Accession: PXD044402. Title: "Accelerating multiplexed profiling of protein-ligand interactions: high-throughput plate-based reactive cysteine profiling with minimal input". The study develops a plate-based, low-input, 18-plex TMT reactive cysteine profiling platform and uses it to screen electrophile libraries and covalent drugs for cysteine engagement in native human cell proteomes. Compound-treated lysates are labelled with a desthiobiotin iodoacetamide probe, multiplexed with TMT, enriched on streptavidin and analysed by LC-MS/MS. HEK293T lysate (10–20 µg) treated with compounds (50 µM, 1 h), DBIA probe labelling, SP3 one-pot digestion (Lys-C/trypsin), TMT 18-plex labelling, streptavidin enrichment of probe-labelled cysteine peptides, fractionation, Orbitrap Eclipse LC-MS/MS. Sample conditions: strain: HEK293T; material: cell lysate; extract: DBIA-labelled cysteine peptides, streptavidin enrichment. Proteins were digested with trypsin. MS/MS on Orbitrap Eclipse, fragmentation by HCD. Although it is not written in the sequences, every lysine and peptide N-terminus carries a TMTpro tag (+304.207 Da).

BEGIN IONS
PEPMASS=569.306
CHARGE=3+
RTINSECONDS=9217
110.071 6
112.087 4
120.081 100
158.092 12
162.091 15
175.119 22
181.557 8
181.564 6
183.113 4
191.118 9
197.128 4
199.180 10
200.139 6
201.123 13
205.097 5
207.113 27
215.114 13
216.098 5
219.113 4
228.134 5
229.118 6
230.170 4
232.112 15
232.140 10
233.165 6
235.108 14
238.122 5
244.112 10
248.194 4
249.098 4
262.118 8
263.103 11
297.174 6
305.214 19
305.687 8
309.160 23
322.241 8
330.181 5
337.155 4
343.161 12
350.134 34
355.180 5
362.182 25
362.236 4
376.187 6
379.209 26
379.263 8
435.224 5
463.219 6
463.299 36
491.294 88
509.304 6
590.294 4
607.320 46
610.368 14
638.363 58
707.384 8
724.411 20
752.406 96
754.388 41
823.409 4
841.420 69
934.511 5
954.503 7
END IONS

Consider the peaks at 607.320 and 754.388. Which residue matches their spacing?
The residue mass of phenylalanine (F) is 147.068, which matches the gap of 147.068.

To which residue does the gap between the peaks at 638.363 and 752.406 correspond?
The gap amounts to 114.043; the matching residue is asparagine (N) at residue mass 114.043.

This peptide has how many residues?
Residues: 11.

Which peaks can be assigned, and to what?
112.087 is R-NH3 immonium, 120.081 is F immonium, 158.092 is y1-NH3, 175.119 is y1, 183.113 is internal-IS-H2O, 200.139 is internal-NI-CO, 201.123 is internal-IS, 205.097 is internal-FG, 207.113 is internal-SF-CO, 215.114 is y2-NH3, 228.134 is internal-NI, 229.118 is internal-DI, 232.140 is y2, 235.108 is internal-SF, 262.118 is internal-FN, 263.103 is internal-FD, 305.214 is intact tag, 350.134 is internal-SFD, 362.182 is y3-NH3, 376.187 is internal-FDI, 379.209 is y3, 463.219 is internal-ISFD, 463.299 is a1, 491.294 is b1, 590.294 is y5-NH3, 607.320 is y5, 610.368 is a2, 638.363 is b2, 724.411 is a3, 752.406 is b3, 754.388 is y6, 823.409 is y7-H2O, 841.420 is y7, 934.511 is b5-H2O, 954.503 is y8

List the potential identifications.
WFNISFDIFGR
Estimated probability: 0.99
Other contenders: none in contention

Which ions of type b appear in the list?
b1, b2 and b3.